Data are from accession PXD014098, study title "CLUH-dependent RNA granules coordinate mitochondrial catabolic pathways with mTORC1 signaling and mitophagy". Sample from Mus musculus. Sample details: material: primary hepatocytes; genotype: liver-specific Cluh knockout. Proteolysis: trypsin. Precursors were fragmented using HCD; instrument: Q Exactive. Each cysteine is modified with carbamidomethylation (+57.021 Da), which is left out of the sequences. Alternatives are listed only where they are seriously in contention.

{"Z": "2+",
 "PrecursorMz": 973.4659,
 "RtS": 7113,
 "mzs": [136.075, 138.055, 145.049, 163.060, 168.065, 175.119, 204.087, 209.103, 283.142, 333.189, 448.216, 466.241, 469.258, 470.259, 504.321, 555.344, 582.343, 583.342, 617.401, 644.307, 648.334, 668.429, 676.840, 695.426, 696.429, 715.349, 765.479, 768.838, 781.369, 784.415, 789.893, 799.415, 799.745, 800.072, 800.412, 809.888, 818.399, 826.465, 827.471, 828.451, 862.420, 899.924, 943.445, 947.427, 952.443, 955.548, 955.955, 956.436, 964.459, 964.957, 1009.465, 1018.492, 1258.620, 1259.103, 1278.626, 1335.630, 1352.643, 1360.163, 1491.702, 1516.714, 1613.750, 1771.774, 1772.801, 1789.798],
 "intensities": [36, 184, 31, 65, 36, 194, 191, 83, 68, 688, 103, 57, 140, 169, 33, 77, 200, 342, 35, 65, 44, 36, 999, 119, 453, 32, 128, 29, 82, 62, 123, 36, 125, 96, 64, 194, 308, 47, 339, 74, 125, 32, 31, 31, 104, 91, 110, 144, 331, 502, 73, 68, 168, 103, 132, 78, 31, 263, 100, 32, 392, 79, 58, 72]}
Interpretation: FYGPEGPYGVFAGRDASR
Confidence: 90%
Elemental formula: C89H124N24O26
Mass error: +2.8 ppm
Intensity explained: 49%
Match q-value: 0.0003
From protein: Membrane-associated progesterone receptor component 1 (Pgrmc1, O55022)
Observed mass: 1944.917 Da
Order taken from the database: P4-E5, P7-R14, A16-S17
Annotation:
y13^2 676.840
y3 333.189
precursor-NH3^2 964.957
b15 1613.750
precursor-H2O^2 964.459
y16^2 818.399
y16-NH3^2 809.888
y1 175.119
y12-NH3 1278.626
y8-NH3 862.420
y15^2 789.893
y4 448.216
y15-NH3^2 781.369
y13-NH3 1335.630
a2 283.142
y10-NH3 1018.492
y6-NH3 644.307
y12^2 648.334
immonium Y 136.075
y17^2 899.924
y7-NH3 715.349